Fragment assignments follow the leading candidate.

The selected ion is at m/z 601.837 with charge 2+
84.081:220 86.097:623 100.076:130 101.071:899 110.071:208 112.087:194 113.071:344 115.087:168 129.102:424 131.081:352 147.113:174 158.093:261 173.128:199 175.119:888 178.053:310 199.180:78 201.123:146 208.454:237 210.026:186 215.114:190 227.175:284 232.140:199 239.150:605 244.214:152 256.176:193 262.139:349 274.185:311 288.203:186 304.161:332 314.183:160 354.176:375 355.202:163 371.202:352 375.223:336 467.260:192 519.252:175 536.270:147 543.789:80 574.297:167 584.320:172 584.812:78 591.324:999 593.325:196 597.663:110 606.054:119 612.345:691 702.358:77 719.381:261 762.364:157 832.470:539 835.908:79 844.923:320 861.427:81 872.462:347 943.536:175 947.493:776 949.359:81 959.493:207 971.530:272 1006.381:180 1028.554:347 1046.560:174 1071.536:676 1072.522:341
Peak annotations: y1 (175.119), y2 (232.140), y5 (591.324), y6 (719.381), y7 (832.470), y8 (947.493), b2 (256.176), b3 (371.202), b5 (612.345), b6++ (355.202), b7 (872.462), b8 (971.530), b9 (1028.554), y1-NH3 (158.093), y2-NH3 (215.114), y3-NH3 (314.183), y5-NH3 (574.297), y6-NH3 (702.358), y9-NH3++ (543.789), b2-NH3 (239.150), b3-NH3 (354.176), b4-NH3 (467.260), a8 (943.536), p-NH3++ (593.325), imm. L/I (86.097), imm. Q (101.071), imm. R-NH3 (112.087)
Assignment: VRDLQPYVGR (99%)
Formula: C53H87N17O15; Monoisotopic mass: 1201.6568 Da; Protein match: Small ribosomal subunit protein bS1 (rpsA, A0A9R0UBF5); Protein positions: 165-174; Organism: Amycolatopsis mediterranei; Observed mass: 1201.659 Da

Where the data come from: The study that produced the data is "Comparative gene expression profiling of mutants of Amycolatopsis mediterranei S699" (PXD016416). The sample was sourced from Amycolatopsis mediterranei S699. Sample details: material: cells. The digestion used trypsin. MS used: Q Exactive.